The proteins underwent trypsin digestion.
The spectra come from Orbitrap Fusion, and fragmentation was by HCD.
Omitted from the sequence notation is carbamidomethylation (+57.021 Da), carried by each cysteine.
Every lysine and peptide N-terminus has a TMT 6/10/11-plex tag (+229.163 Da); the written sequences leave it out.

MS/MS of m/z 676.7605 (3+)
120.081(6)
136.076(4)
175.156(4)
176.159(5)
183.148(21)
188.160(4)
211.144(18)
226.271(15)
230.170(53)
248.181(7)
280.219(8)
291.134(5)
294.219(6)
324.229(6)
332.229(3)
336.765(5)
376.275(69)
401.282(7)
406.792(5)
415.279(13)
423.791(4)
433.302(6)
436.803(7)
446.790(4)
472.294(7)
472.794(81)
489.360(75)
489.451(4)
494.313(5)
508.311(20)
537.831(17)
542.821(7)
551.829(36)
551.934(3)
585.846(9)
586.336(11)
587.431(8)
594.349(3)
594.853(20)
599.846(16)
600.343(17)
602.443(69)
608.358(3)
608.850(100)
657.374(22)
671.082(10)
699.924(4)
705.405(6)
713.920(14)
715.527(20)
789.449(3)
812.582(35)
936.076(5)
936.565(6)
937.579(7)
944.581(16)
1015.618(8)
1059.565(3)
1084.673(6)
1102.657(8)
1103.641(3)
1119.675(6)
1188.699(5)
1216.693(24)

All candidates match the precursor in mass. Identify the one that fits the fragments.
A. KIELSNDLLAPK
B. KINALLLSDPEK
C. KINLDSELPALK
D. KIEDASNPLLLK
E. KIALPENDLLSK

Answer: D (KIEDASNPLLLK).

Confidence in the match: 99%
Labelled peaks: y1 = 376.275 | y2 = 489.360 | y3 = 602.443 | y4 = 715.527 | y5 = 812.582 | y5²⁺ = 406.792 | b1 = 587.431 | b1²⁺ = 294.219 | b3²⁺ = 415.279 | b4 = 944.581 | b4²⁺ = 472.794 | b5 = 1015.618 | b5²⁺ = 508.311 | b6 = 1102.657 | b6²⁺ = 551.829 | b7 = 1216.693 | b7²⁺ = 608.850 | b8²⁺ = 657.374 | b9²⁺ = 713.920 | b6-H2O²⁺ = 542.821 | b7-H2O²⁺ = 599.846 | b7-NH3²⁺ = 600.343 | b9-NH3²⁺ = 705.405 | a7 = 1188.699 | p-NH3³⁺ = 671.082 | int(PL-CO) = 183.148 | int(PL) = 211.144 | int(PLL) = 324.229 | cleaved tag = 230.170